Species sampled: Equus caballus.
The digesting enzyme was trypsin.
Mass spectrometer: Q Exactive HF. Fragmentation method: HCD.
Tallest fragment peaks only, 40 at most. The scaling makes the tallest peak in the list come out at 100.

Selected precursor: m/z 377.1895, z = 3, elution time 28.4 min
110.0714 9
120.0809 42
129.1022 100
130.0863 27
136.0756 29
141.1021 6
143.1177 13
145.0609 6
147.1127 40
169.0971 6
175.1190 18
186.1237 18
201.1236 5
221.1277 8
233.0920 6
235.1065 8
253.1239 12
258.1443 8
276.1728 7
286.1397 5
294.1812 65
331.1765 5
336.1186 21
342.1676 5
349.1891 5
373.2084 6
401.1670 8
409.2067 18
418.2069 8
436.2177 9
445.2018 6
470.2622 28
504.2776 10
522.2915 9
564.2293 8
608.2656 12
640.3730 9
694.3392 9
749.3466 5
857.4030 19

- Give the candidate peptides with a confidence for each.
  SGKYD[Carbamidomethyl]LDFK
Estimated confidence: very likely

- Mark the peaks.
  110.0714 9 ?
120.0809 42 immonium F
129.1022 100 y1-H2O+
130.0863 27 y1-NH3+
136.0756 29 immonium Y
141.1021 6 ?
143.1177 13 ?
145.0609 6 b2+
147.1127 40 y1+
169.0971 6 ?
175.1190 18 ?
186.1237 18 internal-GK
201.1236 5 ?
221.1277 8 ?
233.0920 6 ?
235.1065 8 ?
253.1239 12 ?
258.1443 8 internal-D[Carbamidomethyl]L-CO
276.1728 7 y2-H2O+
286.1397 5 internal-D[Carbamidomethyl]L
294.1812 65 y2+
331.1765 5 ?
336.1186 21 internal-YD[Carbamidomethyl]
342.1676 5 ?
349.1891 5 internal-GKY
373.2084 6 ?
401.1670 8 internal-D[Carbamidomethyl]LD
409.2067 18 y3+
418.2069 8 b4-H2O+
436.2177 9 b4+
445.2018 6 ?
470.2622 28 ?
504.2776 10 y4-H2O+
522.2915 9 y4+
564.2293 8 internal-YD[Carbamidomethyl]LD
608.2656 12 b5+
640.3730 9 ?
694.3392 9 y5+
749.3466 5 ?
857.4030 19 y6+

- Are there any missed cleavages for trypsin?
  No cut occurred after K3, so the count is 1.

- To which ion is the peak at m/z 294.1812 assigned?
  Ion y2+ is the peak at m/z 294.1812: the last 2 residues (FK), charge 1+.

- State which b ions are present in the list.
  b2, b4 and b5.

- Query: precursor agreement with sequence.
  The calculated m/z comes out at 377.1890, for an error of +1.4 ppm.